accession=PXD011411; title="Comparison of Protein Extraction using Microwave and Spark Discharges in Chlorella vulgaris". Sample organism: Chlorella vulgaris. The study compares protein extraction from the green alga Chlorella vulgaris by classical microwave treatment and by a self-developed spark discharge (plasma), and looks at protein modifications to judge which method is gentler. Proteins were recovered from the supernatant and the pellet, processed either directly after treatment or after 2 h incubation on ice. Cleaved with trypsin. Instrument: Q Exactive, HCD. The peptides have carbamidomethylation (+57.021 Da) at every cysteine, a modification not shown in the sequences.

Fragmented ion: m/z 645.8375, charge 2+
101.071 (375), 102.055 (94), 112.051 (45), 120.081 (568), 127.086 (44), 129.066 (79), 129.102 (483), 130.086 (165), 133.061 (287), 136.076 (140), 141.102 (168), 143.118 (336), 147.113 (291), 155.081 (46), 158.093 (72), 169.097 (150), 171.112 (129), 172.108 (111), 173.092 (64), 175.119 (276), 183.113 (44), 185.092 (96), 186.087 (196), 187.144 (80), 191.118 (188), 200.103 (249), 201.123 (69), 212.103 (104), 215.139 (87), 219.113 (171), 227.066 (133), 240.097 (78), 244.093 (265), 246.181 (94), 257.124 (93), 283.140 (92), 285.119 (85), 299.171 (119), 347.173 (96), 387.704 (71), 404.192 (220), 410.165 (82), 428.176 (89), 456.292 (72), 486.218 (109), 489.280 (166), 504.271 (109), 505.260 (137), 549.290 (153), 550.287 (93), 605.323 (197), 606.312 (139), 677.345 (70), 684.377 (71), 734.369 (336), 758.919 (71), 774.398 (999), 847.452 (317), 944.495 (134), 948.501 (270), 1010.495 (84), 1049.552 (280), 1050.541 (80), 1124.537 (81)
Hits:
* FAQGIPATTDAAK [0.99]
Formula: C57H91N15O19
Share of listed intensity explained: 42%
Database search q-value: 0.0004
Species: Chlorella vulgaris
Precursor neutral mass: 1289.660 Da
Marked peaks:
imm Q 101.071
imm F 120.081
y1-H2O 129.102
y1-NH3 130.086
y1 147.113
a2 191.118
y2-NH3 201.123
b2 219.113
internal AQG 257.124
internal QGI 299.171
b3 347.173
y8^2 387.704
b4 404.192
internal PATTD 486.218
y5 505.260
y6 606.312
y7 677.345
y8 774.398
y10 944.495